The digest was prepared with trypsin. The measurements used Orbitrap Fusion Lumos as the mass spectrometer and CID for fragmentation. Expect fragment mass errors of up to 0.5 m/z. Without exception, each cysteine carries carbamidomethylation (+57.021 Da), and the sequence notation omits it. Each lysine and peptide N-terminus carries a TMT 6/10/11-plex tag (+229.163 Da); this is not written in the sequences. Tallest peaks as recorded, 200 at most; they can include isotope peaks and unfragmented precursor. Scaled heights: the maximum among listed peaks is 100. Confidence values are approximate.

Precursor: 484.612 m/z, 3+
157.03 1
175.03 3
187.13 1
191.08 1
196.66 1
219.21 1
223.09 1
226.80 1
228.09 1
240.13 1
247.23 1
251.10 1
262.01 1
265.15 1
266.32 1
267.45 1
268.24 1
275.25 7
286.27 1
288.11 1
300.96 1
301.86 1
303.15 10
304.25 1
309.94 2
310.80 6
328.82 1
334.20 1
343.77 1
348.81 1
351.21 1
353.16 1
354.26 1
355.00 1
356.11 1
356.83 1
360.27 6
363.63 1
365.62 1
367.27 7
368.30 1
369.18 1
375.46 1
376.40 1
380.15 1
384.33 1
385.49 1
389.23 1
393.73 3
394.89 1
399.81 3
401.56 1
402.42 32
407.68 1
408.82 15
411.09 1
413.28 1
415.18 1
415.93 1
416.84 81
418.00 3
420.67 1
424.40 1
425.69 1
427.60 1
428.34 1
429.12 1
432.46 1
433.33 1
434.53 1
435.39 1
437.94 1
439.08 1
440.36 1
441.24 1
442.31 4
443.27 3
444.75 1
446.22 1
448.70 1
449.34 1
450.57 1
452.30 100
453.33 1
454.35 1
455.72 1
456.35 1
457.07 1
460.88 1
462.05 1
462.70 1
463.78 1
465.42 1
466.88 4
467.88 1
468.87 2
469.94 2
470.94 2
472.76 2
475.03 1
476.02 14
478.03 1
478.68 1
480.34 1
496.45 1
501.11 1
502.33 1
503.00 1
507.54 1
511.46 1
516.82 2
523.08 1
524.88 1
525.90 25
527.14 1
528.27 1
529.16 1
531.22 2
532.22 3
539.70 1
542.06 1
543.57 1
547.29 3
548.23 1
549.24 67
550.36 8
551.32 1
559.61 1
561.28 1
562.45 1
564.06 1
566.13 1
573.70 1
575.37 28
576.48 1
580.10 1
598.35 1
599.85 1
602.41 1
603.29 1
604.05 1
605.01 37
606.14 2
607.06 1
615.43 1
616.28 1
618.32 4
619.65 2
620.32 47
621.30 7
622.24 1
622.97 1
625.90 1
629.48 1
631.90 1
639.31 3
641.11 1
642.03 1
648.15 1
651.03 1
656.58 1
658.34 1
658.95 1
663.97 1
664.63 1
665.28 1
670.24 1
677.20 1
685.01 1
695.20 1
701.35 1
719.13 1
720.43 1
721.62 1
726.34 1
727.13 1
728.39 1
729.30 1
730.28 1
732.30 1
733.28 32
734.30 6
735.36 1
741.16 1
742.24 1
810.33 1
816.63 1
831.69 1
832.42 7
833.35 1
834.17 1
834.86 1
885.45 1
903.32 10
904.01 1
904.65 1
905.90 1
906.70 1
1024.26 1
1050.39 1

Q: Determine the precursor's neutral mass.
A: Evaluating 3 × (m/z − 1.00728) gives 1450.814 Da.

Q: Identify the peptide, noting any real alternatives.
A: AVFADVAFVQR [near certain]

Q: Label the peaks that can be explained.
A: 175.03 = y1; 303.15 = y2; 402.42 = y3; 549.24 = y4; 275.25 = y4^2; 620.32 = y5; 310.80 = y5^2; 360.27 = y6^2; 547.29 = b3; 618.32 = b4; 733.28 = b5; 367.27 = b5^2; 832.42 = b6; 416.84 = b6^2; 903.32 = b7; 452.30 = b7^2; 525.90 = b8^2; 575.37 = b9^2; 639.31 = b10^2; 532.22 = y4-NH3; 408.82 = y7-H2O^2; 516.82 = b8-H2O^2; 548.23 = b3 iso1; 550.36 = y4 iso1; 621.30 = y5 iso1; 734.30 = b5 iso1; 833.35 = b6 iso1

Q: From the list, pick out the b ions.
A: b3, b4, b5, b6, b7, b8, b9 and b10.

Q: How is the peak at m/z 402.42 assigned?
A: It is y3 at m/z 402.42: the last 3 residues (VQR), charge 1+.

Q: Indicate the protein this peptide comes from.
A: Threonine synthase-like 2 (Thnsl2, Q80W22), residues 204 to 214.

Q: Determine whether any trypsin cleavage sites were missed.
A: None present.